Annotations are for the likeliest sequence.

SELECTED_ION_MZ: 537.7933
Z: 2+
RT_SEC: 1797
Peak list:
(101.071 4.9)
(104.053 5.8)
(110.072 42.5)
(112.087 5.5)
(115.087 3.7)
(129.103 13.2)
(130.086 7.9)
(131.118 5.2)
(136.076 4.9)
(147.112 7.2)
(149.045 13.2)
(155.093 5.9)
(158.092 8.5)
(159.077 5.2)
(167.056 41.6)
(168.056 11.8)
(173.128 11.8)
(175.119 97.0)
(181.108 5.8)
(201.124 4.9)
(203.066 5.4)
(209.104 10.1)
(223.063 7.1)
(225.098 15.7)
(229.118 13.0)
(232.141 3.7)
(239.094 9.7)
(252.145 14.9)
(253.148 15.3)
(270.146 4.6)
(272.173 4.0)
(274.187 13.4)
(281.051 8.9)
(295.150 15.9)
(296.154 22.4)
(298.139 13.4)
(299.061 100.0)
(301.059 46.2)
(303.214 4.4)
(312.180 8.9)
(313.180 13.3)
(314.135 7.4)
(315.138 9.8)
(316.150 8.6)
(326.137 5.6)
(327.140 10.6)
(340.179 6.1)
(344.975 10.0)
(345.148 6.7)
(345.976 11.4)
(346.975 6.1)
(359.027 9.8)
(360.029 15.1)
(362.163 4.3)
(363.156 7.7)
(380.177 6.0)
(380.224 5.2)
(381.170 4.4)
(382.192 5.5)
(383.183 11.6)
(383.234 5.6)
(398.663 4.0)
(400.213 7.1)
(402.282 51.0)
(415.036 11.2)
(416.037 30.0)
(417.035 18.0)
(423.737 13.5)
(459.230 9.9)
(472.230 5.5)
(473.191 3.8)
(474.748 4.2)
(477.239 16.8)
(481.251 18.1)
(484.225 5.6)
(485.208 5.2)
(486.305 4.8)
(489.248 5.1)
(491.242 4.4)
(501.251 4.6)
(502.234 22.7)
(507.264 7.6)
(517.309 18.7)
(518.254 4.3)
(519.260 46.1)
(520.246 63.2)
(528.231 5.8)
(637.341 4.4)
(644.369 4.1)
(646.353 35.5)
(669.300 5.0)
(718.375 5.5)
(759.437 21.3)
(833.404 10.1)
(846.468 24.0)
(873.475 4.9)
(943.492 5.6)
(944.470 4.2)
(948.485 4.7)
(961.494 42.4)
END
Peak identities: 147.112 (y1); 303.214 (y2); 402.282 (y3); 517.309 (y4); 646.353 (y5); 759.437 (y6); 380.224 (y6^2); 846.468 (y7); 423.737 (y7^2); 961.494 (y8); 481.251 (y8^2); 229.118 (b2); 316.150 (b3); 129.103 (y1-H2O); 130.086 (y1-NH3); 943.492 (y8-H2O); 944.470 (y8-NH3); 298.139 (b3-H2O); 201.124 (a2); 112.087 (immonium R-NH3)
Possible peptides:
  LN(+0.98)SLEDVRK (0.99)
Modified residues: deamidation on N2
Formula: C45H79N13O17
Theoretical neutral mass: 1073.5717 Da
Bond coverage: 8 of 8
Precursor neutral mass: 1073.572 Da
Order taken from the database: none

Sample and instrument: The proteins underwent trypsin digestion. Peptides were fragmented with HCD and the spectra were recorded on Q Exactive HF.